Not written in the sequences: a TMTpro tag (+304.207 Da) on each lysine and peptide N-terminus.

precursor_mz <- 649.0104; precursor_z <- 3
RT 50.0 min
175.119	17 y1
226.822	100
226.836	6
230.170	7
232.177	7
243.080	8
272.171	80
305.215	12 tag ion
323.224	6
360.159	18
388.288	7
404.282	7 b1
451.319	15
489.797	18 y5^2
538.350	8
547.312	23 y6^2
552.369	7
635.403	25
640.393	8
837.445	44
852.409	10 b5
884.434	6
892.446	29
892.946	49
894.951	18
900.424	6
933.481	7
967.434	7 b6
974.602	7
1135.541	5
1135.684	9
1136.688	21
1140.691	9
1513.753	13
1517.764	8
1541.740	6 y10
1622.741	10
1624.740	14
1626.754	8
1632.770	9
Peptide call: VMDSN(deam)DLEKER (confidence 55%)
Measured neutral mass: 1944.009 Da

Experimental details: The proteins had been digested by trypsin. Instrument | Orbitrap Fusion Lumos.